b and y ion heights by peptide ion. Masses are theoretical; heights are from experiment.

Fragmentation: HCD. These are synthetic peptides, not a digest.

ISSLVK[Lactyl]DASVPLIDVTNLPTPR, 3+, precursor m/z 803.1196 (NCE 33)
(175.119 94) y1+
(201.123 31) b2+
(272.172 100) y2+
(288.155 41) b3+
(401.239 23) b4+
(470.272 92) y4+
(500.308 12) b5+
(583.356 17) y5+
(697.399 40) y6+
(698.408 17) b13++
(798.447 58) y7+
(886.488 17) b8+
(897.515 39) y8+
(973.520 12) b9+
(1012.542 69) y9+
(1060.602 36) y19++
(1125.626 33) y10+
(1169.641 55) b11+
(1335.763 24) y12+

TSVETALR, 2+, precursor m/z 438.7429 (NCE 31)
(175.119 87) y1+
(189.087 39) b2+
(230.648 1) y4++
(288.155 7) b3+
(288.203 56) y2+
(344.703 3) y6++
(359.240 9) y3+
(388.219 3) y7++
(417.198 4) b4+
(460.288 50) y4+
(589.330 100) y5+
(688.399 72) y6+
(775.431 15) y7+

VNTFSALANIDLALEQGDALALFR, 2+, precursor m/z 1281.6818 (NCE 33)
(175.119 80) y1+
(214.119 100) b2+
(315.166 82) b3+
(322.187 33) y2+
(435.271 28) y3+
(506.309 43) y4+
(619.393 17) y5+
(620.304 43) b6+
(690.430 97) y6+
(805.457 14) y7+
(862.478 30) y8+
(990.537 97) y9+
(1119.579 43) y10+
(1232.663 57) y11+
(1303.700 63) y12+
(1416.785 44) y13+
(1531.812 59) y14+
(1644.896 28) y15+
(1758.938 19) y16+
(1829.976 26) y17+

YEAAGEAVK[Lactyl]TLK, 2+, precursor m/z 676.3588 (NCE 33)
(147.113 100) y1+
(260.197 20) y2+
(293.113 16) b2+
(364.150 21) b3+
(435.187 14) b4+
(492.209 23) b5+
(621.251 11) b6+
(692.289 16) b7+

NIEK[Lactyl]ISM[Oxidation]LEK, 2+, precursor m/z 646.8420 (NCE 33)
(147.113 23) y1+
(228.134 83) b2+
(276.155 1) y2+
(312.157 15) y5++
(357.177 24) b3+
(536.275 4) y4+
(557.293 1) b4+
(936.507 75) y7+
(1065.550 100) y8+

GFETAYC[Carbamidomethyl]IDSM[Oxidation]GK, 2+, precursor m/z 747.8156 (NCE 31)
(147.113 31) y1+
(204.134 8) y2+
(205.097 100) b2+
(334.140 25) b3+
(351.170 8) y3+
(435.187 40) b4+
(438.202 37) y4+
(506.225 11) b5+
(553.229 33) y5+
(666.313 23) y6+
(669.288 3) b6+
(826.343 8) y7+
(1290.534 1) y11+

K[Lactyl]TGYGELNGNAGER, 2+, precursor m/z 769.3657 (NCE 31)
(175.119 27) y1+
(302.171 60) b2+
(304.162 6) y2+
(359.193 42) b3+
(361.183 21) y3+
(415.709 1) y8++
(508.741 1) y10++
(522.256 6) b4+
(546.263 5) y5+
(579.277 3) b5+
(589.278 1) b11++
(590.273 2) y11++
(603.284 26) y6+
(669.308 10) y13++
(708.320 4) b6+
(717.327 45) y7+
(821.404 2) b7+
(830.411 52) y8+
(935.447 4) b8+
(959.454 29) y9+
(1016.476 100) y10+
(1179.539 19) y11+
(1236.560 93) y12+
(1337.608 52) y13+

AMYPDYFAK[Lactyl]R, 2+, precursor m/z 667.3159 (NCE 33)
(175.119 15) y1+
(203.085 23) b2+
(366.148 1) b3+
(375.235 3) y2+
(378.706 1) y5++
(446.272 12) y3+
(484.745 33) y7++
(566.277 6) y8++
(593.341 20) y4+
(756.404 46) y5+
(871.431 35) y6+
(968.484 100) y7+
(1131.547 16) y8+

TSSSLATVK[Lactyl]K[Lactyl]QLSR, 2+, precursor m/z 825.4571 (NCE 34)
(175.119 89) y1+
(189.087 11) b2+
(262.151 16) y2+
(375.235 13) y3+
(503.294 18) y4+
(648.320 6) b7+
(703.410 30) y5+
(903.526 68) y6+
(1002.594 43) y7+
(1103.642 90) y8+
(1174.679 100) y9+
(1275.679 15) b11+
(1287.763 15) y10+
(1374.795 9) y11+
(1461.827 9) y12+

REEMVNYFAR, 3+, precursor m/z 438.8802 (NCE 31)
(175.119 34) y1+
(246.156 44) y2+
(273.621 1) b4++
(278.648 1) y4++
(286.151 8) b2+
(335.669 1) y5++
(393.224 55) y3+
(415.194 82) b3+
(461.708 5) b7++
(535.242 1) b8++
(546.234 100) b4+
(556.288 47) y4+
(645.302 34) b5+
(670.331 56) y5+
(759.345 23) b6+
(769.399 1) y6+
(922.409 2) b7+

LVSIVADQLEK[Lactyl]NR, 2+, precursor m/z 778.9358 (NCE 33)
(175.119 23) y1+
(213.160 32) b2+
(289.162 7) y2+
(300.192 40) b3+
(413.276 8) b4+
(489.278 15) y3+
(512.344 2) b5+
(618.321 21) y4+
(698.408 1) b7+
(731.405 16) y5+
(826.467 1) b8+
(859.463 31) y6+
(974.490 47) y7+
(1045.527 100) y8+
(1144.596 73) y9+
(1257.680 10) y10+
(1344.712 41) y11+

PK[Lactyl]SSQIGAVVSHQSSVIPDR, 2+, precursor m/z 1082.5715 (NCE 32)
(175.119 57) y1+
(298.176 26) b2+
(385.208 25) b3+
(387.199 100) y3+
(500.283 33) y4+
(599.351 15) y5+
(600.299 41) b5+
(686.383 16) y6+
(713.383 31) b6+
(770.404 2) b7+
(773.415 3) y7+
(841.441 7) b8+
(890.471 6) y17++
(901.474 7) y8+
(933.987 4) y18++
(940.510 30) b9+
(1125.565 65) y10+
(1224.633 28) y11+
(1263.669 8) b12+
(1323.702 17) y12+
(1391.728 2) b13+
(1394.739 20) y13+
(1451.760 49) y14+
(1564.844 9) y15+
(1664.860 14) b16+
(1777.944 27) b17+
(1779.935 17) y17+
(1866.967 4) y18+
(1990.024 2) b19+

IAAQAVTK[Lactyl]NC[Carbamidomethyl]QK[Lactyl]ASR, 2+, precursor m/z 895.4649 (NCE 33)
(175.119 61) y1+
(185.128 100) b2+
(256.166 48) b3+
(262.151 49) y2+
(333.188 60) y3+
(384.224 32) b4+
(455.261 45) b5+
(533.304 44) y4+
(554.330 14) b6+
(661.363 34) y5+

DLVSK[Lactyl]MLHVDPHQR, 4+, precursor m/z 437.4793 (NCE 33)
(175.119 15) y1+
(220.622 28) y3++
(229.118 28) b2+
(269.148 66) y4++
(303.178 19) y2+
(328.187 2) b3+
(440.236 35) y3+
(444.725 21) y7++
(501.267 7) y8++
(537.289 100) y4+
(566.788 7) y9++
(652.316 17) y5+
(666.846 11) y10++
(710.362 13) y11++
(751.385 17) y6+
(888.443 16) y7+
(1001.528 7) y8+
(1132.568 3) y9+